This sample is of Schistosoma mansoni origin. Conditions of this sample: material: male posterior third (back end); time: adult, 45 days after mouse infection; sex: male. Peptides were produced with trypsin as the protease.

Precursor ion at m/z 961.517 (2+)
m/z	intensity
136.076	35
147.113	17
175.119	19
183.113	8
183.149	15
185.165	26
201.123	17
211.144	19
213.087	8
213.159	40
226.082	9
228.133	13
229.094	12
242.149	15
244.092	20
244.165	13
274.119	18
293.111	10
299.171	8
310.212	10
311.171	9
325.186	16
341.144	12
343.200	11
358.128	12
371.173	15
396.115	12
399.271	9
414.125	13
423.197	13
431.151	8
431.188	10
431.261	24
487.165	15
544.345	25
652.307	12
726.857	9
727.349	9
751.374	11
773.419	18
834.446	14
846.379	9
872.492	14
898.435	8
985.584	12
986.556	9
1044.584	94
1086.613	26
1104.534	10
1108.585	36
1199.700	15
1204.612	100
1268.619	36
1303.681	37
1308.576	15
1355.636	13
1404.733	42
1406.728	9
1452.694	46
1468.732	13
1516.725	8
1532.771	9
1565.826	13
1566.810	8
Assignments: y(1) (175.12), y(6) (652.31), y(7) (751.37), y(8) (898.44), y(10) (1108.59), y(11) (1268.62), y(13) (1468.73), b(2) (213.16), y(8)-CH4SO (834.45), y(10)-CH4SO (1044.58), y(11)-CH4SO (1204.61), y(12)-CH4SO (1303.68), y(13)-CH4SO (1404.73), a(2) (185.17)
Peptide candidates: {"VIIQTVC[Carbamidomethyl]PLFVATAM[Oxidation]SR": 0.99}
Elemental formula: C85H144N22O24S2 | Theoretical neutral mass: 1921.0165 Da | Explained intensity: 41% | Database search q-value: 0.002 | From protein: Steroid dehydrogenase, putative (A0A3Q0KC68) | Species: Schistosoma mansoni | Residues whose order the peaks leave open: V1-I2, I3-Q4, T5-V6, P8-L9, A12-S16